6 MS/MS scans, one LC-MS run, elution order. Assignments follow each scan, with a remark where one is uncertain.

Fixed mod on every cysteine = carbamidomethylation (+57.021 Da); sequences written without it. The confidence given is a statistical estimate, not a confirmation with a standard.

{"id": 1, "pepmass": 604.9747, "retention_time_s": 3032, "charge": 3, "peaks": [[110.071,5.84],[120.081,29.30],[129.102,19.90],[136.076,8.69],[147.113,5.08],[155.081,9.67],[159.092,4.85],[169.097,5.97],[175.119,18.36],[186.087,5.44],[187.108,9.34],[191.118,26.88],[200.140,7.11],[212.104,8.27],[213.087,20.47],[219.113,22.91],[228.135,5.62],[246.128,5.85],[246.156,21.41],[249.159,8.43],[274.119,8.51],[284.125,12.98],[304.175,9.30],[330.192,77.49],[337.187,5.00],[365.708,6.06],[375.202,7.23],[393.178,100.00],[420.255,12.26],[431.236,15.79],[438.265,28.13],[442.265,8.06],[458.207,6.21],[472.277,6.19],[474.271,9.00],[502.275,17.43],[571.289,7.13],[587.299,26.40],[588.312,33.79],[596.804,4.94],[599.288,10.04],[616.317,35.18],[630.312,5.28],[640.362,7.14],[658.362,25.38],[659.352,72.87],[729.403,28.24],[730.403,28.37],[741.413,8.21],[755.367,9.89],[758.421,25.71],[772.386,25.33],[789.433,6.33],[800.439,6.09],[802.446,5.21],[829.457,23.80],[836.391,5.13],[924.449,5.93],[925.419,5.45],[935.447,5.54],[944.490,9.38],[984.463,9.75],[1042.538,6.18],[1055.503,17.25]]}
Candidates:
1. AKIESENPDAVANVQ(deam)AR [0.98]
Ions assigned:
m/z 175.12: y1 +R
m/z 246.16: y2 +A
m/z 375.20: y3 +Q(deam)
m/z 474.27: y4 +V
m/z 588.31: y5 +N
m/z 659.35: y6 +A
m/z 758.42: y7 +V
m/z 829.46: y8 +A
m/z 944.49: y9 +D
m/z 200.14: b2 +AK
m/z 442.27: b4 +IE
m/z 772.39: b7 +SEN
m/z 984.46: b9 +PD
m/z 1055.50: b10 +A
m/z 571.29: y5-NH3
m/z 755.37: b7-NH3
m/z 284.13: int. PDA

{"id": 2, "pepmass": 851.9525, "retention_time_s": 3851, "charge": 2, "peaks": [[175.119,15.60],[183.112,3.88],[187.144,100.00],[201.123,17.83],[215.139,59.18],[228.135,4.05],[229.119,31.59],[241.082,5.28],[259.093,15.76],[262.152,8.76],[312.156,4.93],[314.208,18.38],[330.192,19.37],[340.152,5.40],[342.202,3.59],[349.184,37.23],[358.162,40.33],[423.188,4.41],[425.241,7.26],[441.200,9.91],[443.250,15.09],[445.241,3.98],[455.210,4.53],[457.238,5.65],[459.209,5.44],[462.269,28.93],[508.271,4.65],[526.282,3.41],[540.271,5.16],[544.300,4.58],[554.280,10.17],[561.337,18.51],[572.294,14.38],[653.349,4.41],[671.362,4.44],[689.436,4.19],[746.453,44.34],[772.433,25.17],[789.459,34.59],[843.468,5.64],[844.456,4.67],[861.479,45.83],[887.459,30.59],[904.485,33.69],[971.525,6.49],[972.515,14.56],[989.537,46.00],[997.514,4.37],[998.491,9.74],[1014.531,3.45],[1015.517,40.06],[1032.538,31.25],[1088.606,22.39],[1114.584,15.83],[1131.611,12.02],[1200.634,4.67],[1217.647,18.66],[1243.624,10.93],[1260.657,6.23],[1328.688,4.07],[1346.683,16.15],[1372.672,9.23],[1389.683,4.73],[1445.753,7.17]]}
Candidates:
1. TIVEEVQDGK(carb)VISSR [0.35]
Ions assigned:
m/z 175.12: y1 +R
m/z 262.15: y2 +S
m/z 349.18: y3 +S
m/z 462.27: y4 +I
m/z 561.34: y5 +V
m/z 789.46: y7 +GK(carb)
m/z 904.49: y8 +D
m/z 1032.54: y9 +Q
m/z 1131.61: y10 +V
m/z 1260.66: y11 +E
m/z 215.14: b2 +TI
m/z 314.21: b3 +V
m/z 443.25: b4 +E
m/z 572.29: b5 +E
m/z 671.36: b6 +V
m/z 445.24: y4-NH3
m/z 772.43: y7-NH3
m/z 887.46: y8-NH3
m/z 1014.53: y9-H2O
m/z 1015.52: y9-NH3
m/z 1114.58: y10-NH3
m/z 1243.62: y11-NH3
m/z 1372.67: y12-NH3
m/z 425.24: b4-H2O
m/z 554.28: b5-H2O
m/z 653.35: b6-H2O
m/z 187.14: a2
m/z 544.30: a5
m/z 183.11: int. IS-H2O
m/z 201.12: int. IS
m/z 228.14: int. VQ
m/z 229.12: int. VE
m/z 241.08: int. EE-H2O
m/z 259.09: int. EE
m/z 340.15: int. VEE-H2O
m/z 342.20: int. IVE
m/z 358.16: int. VEE

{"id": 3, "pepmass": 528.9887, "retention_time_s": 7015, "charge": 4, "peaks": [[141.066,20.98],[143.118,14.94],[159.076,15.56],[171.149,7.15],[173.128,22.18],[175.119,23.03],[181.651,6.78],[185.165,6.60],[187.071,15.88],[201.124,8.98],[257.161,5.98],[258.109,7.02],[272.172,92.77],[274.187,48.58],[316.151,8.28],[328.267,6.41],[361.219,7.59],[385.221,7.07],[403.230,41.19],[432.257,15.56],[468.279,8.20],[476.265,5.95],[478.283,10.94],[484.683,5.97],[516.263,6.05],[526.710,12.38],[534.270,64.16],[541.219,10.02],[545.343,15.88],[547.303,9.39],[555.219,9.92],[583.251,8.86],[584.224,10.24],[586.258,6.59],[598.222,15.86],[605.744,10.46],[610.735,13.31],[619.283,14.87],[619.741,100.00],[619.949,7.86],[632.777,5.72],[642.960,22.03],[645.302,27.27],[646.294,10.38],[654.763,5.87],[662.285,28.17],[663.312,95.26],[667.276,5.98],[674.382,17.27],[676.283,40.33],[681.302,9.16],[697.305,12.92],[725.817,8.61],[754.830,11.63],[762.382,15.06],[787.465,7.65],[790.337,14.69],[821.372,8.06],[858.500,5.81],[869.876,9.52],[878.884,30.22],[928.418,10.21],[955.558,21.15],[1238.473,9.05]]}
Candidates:
1. ADAVDDEELLELVEMEVR + a calcium ion in place of two protons (+37.947 Da) (site open) [0.90]
Ions assigned:
m/z 175.12: y1 +R
m/z 274.19: y2 +V
m/z 403.23: y3 +E
m/z 534.27: y4 +M
m/z 663.31: y5 +E
m/z 762.38: y6 +V
m/z 821.37: y13²⁺
m/z 878.88: y14²⁺ +D
m/z 928.42: y15²⁺ +V
m/z 187.07: b2 +AD
m/z 258.11: b3 +A
m/z 1238.47: b11
m/z 257.16: y2-NH3
m/z 385.22: y3-H2O
m/z 516.26: y4-H2O
m/z 645.30: y5-H2O
m/z 869.88: y14-H2O²⁺
m/z 159.08: a2

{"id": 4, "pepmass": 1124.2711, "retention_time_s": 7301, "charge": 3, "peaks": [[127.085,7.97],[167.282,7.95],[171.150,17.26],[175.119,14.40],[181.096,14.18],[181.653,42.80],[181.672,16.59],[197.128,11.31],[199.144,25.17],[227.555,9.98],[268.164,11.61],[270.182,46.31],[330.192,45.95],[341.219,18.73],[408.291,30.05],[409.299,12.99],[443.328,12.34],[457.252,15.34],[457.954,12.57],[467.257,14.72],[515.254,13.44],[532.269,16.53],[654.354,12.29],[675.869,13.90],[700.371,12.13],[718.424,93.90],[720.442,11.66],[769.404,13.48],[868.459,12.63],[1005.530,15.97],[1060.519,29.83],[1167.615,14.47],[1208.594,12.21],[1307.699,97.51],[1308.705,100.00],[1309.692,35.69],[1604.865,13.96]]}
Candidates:
1. VVAAPFDPAVGAALAAAGTNPTVPTYLDPSLFVR via the M+2 peak [0.90]
Ions assigned:
m/z 175.12: y1 +R
m/z 718.42: y6
m/z 1307.70: y11
m/z 654.35: y11²⁺
m/z 1604.87: y14 +PTV
m/z 199.14: b2 +VV
m/z 270.18: b3 +A
m/z 341.22: b4 +A
m/z 700.37: b7 +PFD
m/z 868.46: b9 +PA
m/z 171.15: a2
m/z 197.13: int. VP
m/z 268.16: int. PAV
m/z 1308.71: y11 isotope

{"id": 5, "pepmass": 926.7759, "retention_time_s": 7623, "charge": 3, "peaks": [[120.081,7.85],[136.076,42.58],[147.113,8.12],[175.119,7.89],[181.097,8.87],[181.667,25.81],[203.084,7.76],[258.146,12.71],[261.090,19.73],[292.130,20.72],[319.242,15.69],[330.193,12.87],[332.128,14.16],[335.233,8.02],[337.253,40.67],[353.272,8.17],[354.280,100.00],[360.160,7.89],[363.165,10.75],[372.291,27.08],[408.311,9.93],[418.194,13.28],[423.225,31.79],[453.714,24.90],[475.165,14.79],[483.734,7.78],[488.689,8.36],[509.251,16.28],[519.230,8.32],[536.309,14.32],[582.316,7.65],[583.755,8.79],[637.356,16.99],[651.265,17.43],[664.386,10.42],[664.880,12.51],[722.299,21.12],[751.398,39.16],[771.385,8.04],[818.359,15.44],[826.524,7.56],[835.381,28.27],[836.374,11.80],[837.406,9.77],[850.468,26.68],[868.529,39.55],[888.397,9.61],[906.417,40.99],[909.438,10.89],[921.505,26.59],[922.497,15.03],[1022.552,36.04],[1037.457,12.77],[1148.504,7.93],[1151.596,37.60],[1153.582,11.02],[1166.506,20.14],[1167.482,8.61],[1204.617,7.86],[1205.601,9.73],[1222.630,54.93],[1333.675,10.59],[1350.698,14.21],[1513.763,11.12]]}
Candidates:
1. M(ox)W(kyn)NQAALAMEVYQAETAVNTLFEK [0.85]
Ions assigned:
m/z 147.11: y1 +K
m/z 423.23: y3 +FE
m/z 536.31: y4 +L
m/z 637.36: y5 +T
m/z 751.40: y6 +N
m/z 850.47: y7 +V
m/z 921.51: y8 +A
m/z 1022.55: y9 +T
m/z 1151.60: y10 +E
m/z 1222.63: y11 +A
m/z 1350.70: y12 +Q
m/z 1513.76: y13 +Y
m/z 651.27: b5
m/z 722.30: b6 +A
m/z 835.38: b7 +L
m/z 906.42: b8 +A
m/z 1037.46: b9 +M
m/z 1166.51: b10 +E
m/z 258.15: y2-H2O
m/z 1204.62: y11-H2O
m/z 1205.60: y11-NH3
m/z 1333.68: y12-NH3
m/z 771.39: b7-CH4SO
m/z 818.36: b7-NH3
m/z 888.40: b8-H2O
m/z 203.08: int. AM
m/z 261.09: int. ME
m/z 292.13: int. YQ
m/z 332.13: int. AME
m/z 360.16: int. MEV
m/z 363.17: int. YQA
m/z 120.08: imm. F
m/z 136.08: imm. Y

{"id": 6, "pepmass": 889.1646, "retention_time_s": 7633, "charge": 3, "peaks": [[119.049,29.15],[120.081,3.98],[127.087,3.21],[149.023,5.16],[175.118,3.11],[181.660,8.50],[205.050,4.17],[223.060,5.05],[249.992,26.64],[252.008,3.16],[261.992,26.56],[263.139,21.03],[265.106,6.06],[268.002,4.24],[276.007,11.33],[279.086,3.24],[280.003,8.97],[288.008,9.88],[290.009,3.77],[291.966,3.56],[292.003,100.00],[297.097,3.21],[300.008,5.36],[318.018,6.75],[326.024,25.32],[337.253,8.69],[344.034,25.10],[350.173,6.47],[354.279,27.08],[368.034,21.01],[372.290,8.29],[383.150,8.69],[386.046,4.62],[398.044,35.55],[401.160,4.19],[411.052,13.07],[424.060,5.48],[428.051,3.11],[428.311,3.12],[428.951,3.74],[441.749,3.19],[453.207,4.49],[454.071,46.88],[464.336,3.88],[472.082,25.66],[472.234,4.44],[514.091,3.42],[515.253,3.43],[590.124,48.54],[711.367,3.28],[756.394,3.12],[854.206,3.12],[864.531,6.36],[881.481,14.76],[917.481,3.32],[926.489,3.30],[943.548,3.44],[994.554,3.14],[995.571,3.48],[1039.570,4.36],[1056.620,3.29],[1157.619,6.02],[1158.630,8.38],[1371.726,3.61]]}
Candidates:
1. TGEQVAAVLGILAAGGVYLPIGVDQPR via the M+1 peak [0.60]
Ions assigned:
m/z 175.12: y1 +R
m/z 881.48: y8
m/z 994.55: y9 +L
m/z 1157.62: y10 +Y
m/z 515.25: b5
m/z 756.39: b8 +AAV
m/z 926.49: b10 +LG
m/z 1039.57: b11 +I
m/z 995.57: y20-H2O²⁺
m/z 1158.63: y10 isotope

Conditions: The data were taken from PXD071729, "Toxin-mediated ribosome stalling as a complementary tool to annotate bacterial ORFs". organism=Mycobacterium tuberculosis H37Rv. The peptides come from proteins digested with trypsin. Measurements were performed with Orbitrap Eclipse as the instrument.